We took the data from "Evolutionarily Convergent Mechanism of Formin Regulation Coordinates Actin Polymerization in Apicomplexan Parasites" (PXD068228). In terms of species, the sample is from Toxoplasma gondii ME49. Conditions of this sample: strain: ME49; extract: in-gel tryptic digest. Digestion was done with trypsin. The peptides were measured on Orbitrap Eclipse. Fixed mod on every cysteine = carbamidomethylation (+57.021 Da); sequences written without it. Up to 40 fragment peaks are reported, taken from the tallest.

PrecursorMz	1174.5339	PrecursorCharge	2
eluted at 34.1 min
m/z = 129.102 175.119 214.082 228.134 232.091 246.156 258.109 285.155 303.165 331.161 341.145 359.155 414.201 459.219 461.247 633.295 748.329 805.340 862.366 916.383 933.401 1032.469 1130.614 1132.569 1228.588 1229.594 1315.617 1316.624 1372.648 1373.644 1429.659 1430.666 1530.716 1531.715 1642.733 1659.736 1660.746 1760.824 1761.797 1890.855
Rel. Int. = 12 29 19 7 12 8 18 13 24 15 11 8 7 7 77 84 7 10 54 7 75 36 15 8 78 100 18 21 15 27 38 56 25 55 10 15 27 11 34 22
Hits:
- SSGVQETETGGSPVVAGGDGDSQAR: confident
Calculated mass: 2347.0524 Da
Bond coverage: 19 of 24
Peak identities:
| m/z | ion |
|---|---|
| 175.119 | y1 |
| 214.082 | b3-H2O |
| 228.134 | internal VQ |
| 232.091 | b3 |
| 246.156 | y2 |
| 258.109 | internal QE |
| 285.155 | internal GVQ |
| 303.165 | a4 |
| 331.161 | b4 |
| 341.145 | internal QET-H2O |
| 359.155 | internal QET |
| 414.201 | internal GVQE |
| 459.219 | b5 |
| 461.247 | y4 |
| 633.295 | y6 |
| 748.329 | y7 |
| 805.340 | y8 |
| 862.366 | y9 |
| 916.383 | y10-NH3 |
| 933.401 | y10 |
| 1032.469 | y11 |
| 1228.588 | y13 |
| 1229.594 | y13 13C |
| 1315.617 | y14 |
| 1316.624 | y14 13C |
| 1372.648 | y15 |
| 1429.659 | y16 |
| 1430.666 | y16 13C |
| 1530.716 | y17 |
| 1642.733 | y18-NH3 |
| 1659.736 | y18 |
| 1660.746 | y18 13C |
| 1760.824 | y19 |